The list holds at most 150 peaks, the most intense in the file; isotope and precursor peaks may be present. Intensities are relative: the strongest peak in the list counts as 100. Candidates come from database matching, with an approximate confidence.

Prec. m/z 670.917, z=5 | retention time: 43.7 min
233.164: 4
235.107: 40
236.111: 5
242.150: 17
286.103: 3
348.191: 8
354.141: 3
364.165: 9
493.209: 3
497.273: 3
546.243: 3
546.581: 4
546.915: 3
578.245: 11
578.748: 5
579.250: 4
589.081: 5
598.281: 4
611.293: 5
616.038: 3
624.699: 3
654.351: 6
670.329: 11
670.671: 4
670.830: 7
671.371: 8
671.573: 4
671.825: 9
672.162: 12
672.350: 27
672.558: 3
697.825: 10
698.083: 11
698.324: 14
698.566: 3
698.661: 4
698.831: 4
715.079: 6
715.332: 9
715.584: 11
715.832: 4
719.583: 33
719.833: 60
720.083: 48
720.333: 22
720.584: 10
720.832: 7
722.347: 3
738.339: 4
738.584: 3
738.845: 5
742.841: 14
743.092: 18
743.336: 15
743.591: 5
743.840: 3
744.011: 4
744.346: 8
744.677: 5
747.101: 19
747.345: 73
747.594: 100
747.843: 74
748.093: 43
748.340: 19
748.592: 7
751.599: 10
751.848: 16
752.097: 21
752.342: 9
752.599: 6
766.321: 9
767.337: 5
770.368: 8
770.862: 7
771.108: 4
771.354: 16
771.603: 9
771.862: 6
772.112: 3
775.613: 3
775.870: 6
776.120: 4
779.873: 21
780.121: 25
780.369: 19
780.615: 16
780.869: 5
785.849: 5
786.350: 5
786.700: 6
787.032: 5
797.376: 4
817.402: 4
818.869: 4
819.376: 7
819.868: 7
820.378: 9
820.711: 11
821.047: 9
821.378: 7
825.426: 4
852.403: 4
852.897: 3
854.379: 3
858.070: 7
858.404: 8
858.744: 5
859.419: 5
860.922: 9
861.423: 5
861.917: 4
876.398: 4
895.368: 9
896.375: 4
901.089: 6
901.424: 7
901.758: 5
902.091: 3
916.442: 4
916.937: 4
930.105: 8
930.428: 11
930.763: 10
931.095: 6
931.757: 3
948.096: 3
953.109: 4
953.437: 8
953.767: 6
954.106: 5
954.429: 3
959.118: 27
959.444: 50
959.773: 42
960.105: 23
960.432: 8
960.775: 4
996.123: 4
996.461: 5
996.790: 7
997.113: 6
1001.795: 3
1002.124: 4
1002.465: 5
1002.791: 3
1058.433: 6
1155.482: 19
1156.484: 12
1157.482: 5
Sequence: SFIQSSELTQHQRTHTGEKPYEC[+57.0215]LEC[+57.0215]GK
Probability: 0.99
Backbone bonds with an ion: 18 of 27
From protein: Zinc finger protein 629 (ZNF629, Q9UEG4)
Taxon: Homo sapiens
Observed mass: 3349.549 Da
Peaks accounted for: 235.107 -> b2, 236.111 -> b2 isotope, 348.191 -> b3, 364.165 -> y3, 493.209 -> y4, 578.245 -> y9++, 578.748 -> y9++ isotope, 579.250 -> y9++ 2nd isotope, 698.324 -> y17+++, 698.661 -> y17+++ isotope, 744.011 -> y18+++, 744.346 -> y18+++ isotope, 744.677 -> y18+++ 2nd isotope, 766.321 -> y6, 785.849 -> y13++, 786.350 -> y13++ isotope, 786.700 -> y19+++, 787.032 -> y19+++ isotope, 820.378 -> y20+++, 820.711 -> y20+++ isotope, 821.047 -> y20+++ 2nd isotope, 821.378 -> y20+++ 3rd isotope, 854.379 -> y14++, 858.070 -> y21+++, 858.404 -> y21+++ isotope, 858.744 -> y21+++ 2nd isotope, 895.368 -> y7, 896.375 -> y7 isotope, 901.089 -> y22+++, 901.424 -> y22+++ isotope, 901.758 -> y22+++ 2nd isotope, 902.091 -> y22+++ 3rd isotope, 930.105 -> y23+++, 959.118 -> y24+++, 1001.795 -> y25+++, 1002.124 -> y25+++ isotope, 1002.465 -> y25+++ 2nd isotope, 1002.791 -> y25+++ 3rd isotope, 1058.433 -> y8, 1155.482 -> y9, 1156.484 -> y9 isotope, 1157.482 -> y9 2nd isotope

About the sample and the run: Sample source (organism): Homo sapiens. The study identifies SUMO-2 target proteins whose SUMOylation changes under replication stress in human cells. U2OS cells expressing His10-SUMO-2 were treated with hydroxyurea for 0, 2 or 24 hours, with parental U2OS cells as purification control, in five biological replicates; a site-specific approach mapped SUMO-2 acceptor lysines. The sample: strain: U2OS; treatment: hydroxyurea; time: 2 h; extract: His10-SUMO-2 conjugate purification (denaturing). The enzyme used for digestion was trypsin. Fragmentation was done with HCD.